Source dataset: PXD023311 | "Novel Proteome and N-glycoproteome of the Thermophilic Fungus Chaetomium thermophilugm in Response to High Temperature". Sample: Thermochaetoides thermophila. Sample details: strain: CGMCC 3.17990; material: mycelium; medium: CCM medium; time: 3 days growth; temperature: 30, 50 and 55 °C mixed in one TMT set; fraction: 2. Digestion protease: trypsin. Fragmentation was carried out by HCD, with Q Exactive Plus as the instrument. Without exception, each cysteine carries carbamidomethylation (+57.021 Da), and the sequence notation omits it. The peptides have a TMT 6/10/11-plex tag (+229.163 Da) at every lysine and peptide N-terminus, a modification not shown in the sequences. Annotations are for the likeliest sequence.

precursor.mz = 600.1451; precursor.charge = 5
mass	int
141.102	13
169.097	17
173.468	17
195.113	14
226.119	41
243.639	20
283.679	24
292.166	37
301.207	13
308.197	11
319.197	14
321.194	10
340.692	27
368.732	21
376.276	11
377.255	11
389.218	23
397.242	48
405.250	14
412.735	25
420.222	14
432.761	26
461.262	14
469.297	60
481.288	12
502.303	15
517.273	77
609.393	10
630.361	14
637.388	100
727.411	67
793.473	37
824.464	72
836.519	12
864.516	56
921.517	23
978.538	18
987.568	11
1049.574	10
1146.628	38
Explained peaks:
- 141.102: internal PA-CO
- 169.097: internal PA
- 195.113: internal PP
- 226.119: internal GAP
- 292.166: internal PPP
- 301.207: b1
- 308.197: internal PPI
- 389.218: internal PPPP
- 405.250: internal PPPI
- 412.735: y8++
- 420.222: y4
- 461.262: y9++
- 469.297: b3
- 502.303: internal PPPPI
- 517.273: y5
- 609.393: a5
- 630.361: y6
- 637.388: b5
- 727.411: y7
- 793.473: b7
- 824.464: y8
- 836.519: a8
- 864.516: b8
- 921.517: y9
- 978.538: y10
- 1049.574: y11
- 1146.628: y12
First choice: APAPAVGAPPPPPPPPPIPAGPPPIPSSAR (90%)
Precursor error: +1.4 ppm | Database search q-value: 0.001 | Taxon: Chaetomium thermophilum